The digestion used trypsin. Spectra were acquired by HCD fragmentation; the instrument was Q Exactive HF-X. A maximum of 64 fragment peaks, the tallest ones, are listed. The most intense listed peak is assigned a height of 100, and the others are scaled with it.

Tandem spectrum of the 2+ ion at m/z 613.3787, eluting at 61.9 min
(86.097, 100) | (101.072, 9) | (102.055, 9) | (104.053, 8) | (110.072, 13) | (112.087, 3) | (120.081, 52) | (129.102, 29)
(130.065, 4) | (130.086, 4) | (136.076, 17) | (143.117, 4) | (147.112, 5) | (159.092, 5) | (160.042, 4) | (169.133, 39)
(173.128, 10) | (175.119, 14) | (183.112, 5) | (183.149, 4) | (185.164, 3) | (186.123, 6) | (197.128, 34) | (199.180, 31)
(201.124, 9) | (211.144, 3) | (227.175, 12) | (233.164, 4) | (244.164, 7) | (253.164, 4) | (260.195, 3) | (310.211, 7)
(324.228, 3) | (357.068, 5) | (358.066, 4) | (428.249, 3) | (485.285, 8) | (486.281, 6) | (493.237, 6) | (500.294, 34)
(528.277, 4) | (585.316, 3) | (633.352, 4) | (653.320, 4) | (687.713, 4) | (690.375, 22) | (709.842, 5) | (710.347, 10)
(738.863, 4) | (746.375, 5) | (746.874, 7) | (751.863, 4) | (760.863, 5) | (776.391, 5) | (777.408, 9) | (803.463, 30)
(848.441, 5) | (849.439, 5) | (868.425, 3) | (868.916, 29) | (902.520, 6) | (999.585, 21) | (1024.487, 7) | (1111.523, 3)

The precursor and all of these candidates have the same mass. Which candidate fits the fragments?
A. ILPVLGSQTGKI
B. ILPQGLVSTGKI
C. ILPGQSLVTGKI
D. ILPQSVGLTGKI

Choose A, ILPVLGSQTGKI.

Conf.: 99%
Assignments: 86.097 = imm. L/I, 101.072 = imm. Q, 199.180 = a2, 227.175 = b2, 260.195 = y2, 310.211 = int(LPV), 324.228 = b3, 500.294 = y10^2, 633.352 = y6, 690.375 = y7, 803.463 = y8, 902.520 = y9, 999.585 = y10